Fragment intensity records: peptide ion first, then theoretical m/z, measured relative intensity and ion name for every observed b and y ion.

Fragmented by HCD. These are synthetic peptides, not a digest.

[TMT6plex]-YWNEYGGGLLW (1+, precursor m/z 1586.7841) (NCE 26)
(393.234,70) b1
(579.313,90) b2
(693.356,110) b3
(765.393,10) y7
(822.398,340) b4
(985.462,420) b5
(1042.483,180) b6
(1099.505,190) b7
(1156.526,270) b8
(1194.558,50) y10
(1269.610,719) b9
(1382.694,999) b10

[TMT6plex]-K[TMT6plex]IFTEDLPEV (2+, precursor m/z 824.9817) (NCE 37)
(247.129,20) y2
(344.182,230) y3
(539.339,50) b5 2+
(587.428,80) b1
(596.853,999) b6 2+
(653.395,130) b7 2+
(700.512,40) b2
(701.921,30) b8 2+
(766.442,20) b9 2+
(847.581,30) b3
(948.628,10) b4
(1077.671,20) b5
(1192.698,250) b6
(1305.782,40) b7

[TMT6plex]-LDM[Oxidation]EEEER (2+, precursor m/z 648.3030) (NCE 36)
(175.119,639) y1
(304.162,999) y2
(343.254,210) b1
(433.204,230) y3
(458.281,619) b2
(562.247,220) y4
(605.317,60) b3
(691.289,90) y5
(734.359,90) b4
(838.325,90) y6
(863.402,110) b5
(953.352,40) y7
(992.444,150) b6
(1121.487,70) b7

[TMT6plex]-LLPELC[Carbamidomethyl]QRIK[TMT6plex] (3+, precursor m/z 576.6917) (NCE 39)
(323.234,40) y3 2+
(343.254,749) b1
(376.276,539) y1
(387.263,100) y4 2+
(456.338,849) b2
(467.279,40) y5 2+
(489.360,370) y2
(523.821,629) y6 2+
(553.391,10) b3
(588.342,30) y7 2+
(620.358,180) b8 2+
(636.868,999) y8 2+
(645.461,10) y3
(676.900,30) b9 2+
(682.434,490) b4
(693.410,420) y9 2+
(773.519,10) y4
(795.518,150) b5
(933.550,20) y5
(955.548,40) b6
(1046.634,20) y6
(1083.607,10) b7
(1175.677,10) y7
(1272.730,120) y8

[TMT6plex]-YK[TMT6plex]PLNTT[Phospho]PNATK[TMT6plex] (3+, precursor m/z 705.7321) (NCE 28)
(375.749,110) b2 2+
(376.276,80) y1
(380.232,150) y5 2+
(393.234,30) b1
(477.323,100) y2
(480.818,60) b4 2+
(537.839,140) b5 2+
(548.361,80) y3
(588.363,120) b6 2+
(662.403,50) y4
(678.870,60) b7 2+
(683.352,30) y10 2+
(750.491,50) b2
(759.456,999) y5
(784.418,40) b9 2+
(819.936,30) b10 2+
(861.981,20) y11 2+
(1041.518,10) y7
(1074.671,30) b5
(1175.719,20) b6

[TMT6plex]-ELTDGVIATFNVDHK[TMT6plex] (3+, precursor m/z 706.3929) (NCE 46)
(257.171,100) y2 2+
(314.684,30) y3 2+
(359.213,270) b1
(376.276,490) y1
(421.240,10) y5 2+
(472.297,160) b2
(513.335,470) y2
(573.345,90) b3
(628.362,120) y3
(688.371,440) b4
(727.430,40) y4
(745.393,999) b5
(841.473,50) y5
(844.461,669) b6
(957.545,100) b7
(988.541,10) y6
(1028.583,40) b8
(1089.589,10) y7

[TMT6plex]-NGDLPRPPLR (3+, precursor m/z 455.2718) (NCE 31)
(175.119,260) y1
(241.658,40) y4 2+
(344.213,20) b1
(368.235,60) y6 2+
(385.256,30) y3
(401.235,40) b2
(424.777,999) y7 2+
(441.753,160) b6 2+
(482.309,250) y4
(490.280,20) b7 2+
(510.801,20) y9 2+
(516.262,789) b3
(538.806,10) b8 2+
(595.348,160) b9 2+
(629.346,140) b4

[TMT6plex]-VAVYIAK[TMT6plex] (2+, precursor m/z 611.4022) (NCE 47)
(329.239,689) b1
(376.276,300) y1
(400.276,999) b2
(447.313,360) y2
(499.344,589) b3
(560.397,150) y3
(662.407,270) b4
(723.460,100) y4
(775.492,40) b5
(822.529,20) y5
(893.566,30) y6

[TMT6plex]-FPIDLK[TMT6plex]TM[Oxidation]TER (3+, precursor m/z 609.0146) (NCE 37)
(175.119,621) y1
(304.162,108) y2
(377.239,999) b1
(405.209,81) y3
(474.291,54) b2
(562.321,378) y7 2+
(586.876,378) b6 2+
(637.400,162) b7 2+
(702.402,837) b4
(710.917,54) b8 2+
(724.903,378) y10 2+
(761.441,27) b9 2+
(815.486,81) b5
(825.962,108) b10 2+
(1448.798,54) y10

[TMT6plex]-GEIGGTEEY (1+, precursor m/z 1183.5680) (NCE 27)
(287.192,60) b1
(416.234,400) b2
(529.318,589) b3
(586.340,270) b4
(643.361,220) b5
(744.409,300) b6
(768.341,50) y7
(873.452,589) b7
(897.384,20) y8
(1002.494,999) b8

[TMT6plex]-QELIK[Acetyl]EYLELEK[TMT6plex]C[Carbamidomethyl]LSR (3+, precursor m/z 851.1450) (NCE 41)
(175.119,340) y1
(262.151,120) y2
(358.229,430) b1
(375.235,70) y3
(442.276,110) b5 2+
(446.765,220) y5 2+
(487.271,899) b2
(506.797,70) b6 2+
(511.287,50) y6 2+
(535.266,140) y4
(567.829,220) y7 2+
(600.355,999) b3
(632.350,50) y8 2+
(688.892,60) y9 2+
(713.440,789) b4
(770.424,180) y10 2+
(834.945,60) y11 2+
(883.545,360) b5
(892.524,170) y5
(919.998,130) y12 2+
(976.540,80) y13 2+
(1012.588,480) b6
(1021.566,120) y6
(1033.082,70) y14 2+
(1089.100,50) b13 2+
(1134.650,190) y7
(1175.651,150) b7
(1189.158,90) b15 2+
(1263.693,140) y8
(1288.735,40) b8
(1376.777,90) y9
(1539.840,110) y10
(1668.883,50) y11
(1838.988,50) y12